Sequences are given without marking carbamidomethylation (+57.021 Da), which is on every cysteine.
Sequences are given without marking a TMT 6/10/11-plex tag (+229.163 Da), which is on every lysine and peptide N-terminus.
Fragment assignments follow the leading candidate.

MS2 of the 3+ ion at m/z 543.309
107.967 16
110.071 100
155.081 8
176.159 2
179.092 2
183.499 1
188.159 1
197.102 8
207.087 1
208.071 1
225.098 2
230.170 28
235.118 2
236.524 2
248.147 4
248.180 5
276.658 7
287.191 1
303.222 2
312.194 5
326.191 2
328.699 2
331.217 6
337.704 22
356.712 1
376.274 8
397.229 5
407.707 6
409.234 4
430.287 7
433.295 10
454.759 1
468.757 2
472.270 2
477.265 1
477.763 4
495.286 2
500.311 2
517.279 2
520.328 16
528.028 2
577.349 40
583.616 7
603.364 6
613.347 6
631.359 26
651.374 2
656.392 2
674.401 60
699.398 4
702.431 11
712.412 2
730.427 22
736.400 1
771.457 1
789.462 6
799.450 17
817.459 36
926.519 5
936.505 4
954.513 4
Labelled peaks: 376.274 y1 +K, 433.295 y2 +G, 520.328 y3 +S, 577.349 y4 +G, 674.401 y5 +P, 337.704 y5++, 331.217 b1 +T, 430.287 b2 +V, 631.359 b4 +NS, 730.427 b5 +V, 817.459 b6 +S, 954.513 b7 +H, 477.763 b7++, 656.392 y5-H2O, 328.699 y5-H2O++, 397.229 y6-H2O++, 613.347 b4-H2O, 712.412 b5-H2O, 799.450 b6-H2O, 936.505 b7-H2O, 468.757 b7-H2O++, 517.279 b8-H2O++, 303.222 a1, 603.364 a4, 702.431 a5, 789.462 a6, 926.519 a7, 155.081 internal-PG, 197.102 internal-SH-CO, 207.087 internal-SH-H2O, 225.098 internal-SH, 235.118 internal-HP, 110.071 H immonium, 230.170 whole tag
Putative peptide: TVNSVSHPGSGK
Match probability: 99%
Modifications: only the fixed ones | Calculated mass: 1626.9095 Da | Share of listed intensity explained: 85% | From protein: Treacle protein (Tcof1, O08784) | Organism: Mus musculus | Neutral mass: 1626.905 Da

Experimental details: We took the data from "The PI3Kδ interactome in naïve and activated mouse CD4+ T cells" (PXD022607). The sample was prepared from Mus musculus. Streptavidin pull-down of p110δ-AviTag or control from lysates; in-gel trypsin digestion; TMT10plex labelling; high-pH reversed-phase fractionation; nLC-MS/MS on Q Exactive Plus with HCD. Sample details: material: CD4+ T cell blasts; extract: streptavidin affinity purification; mixed: p110δ-AviTag vs control pull-down, unstimulated vs TCR-stimulated. The peptides come from proteins digested with trypsin. Instrument = Q Exactive Plus; fragmentation = HCD.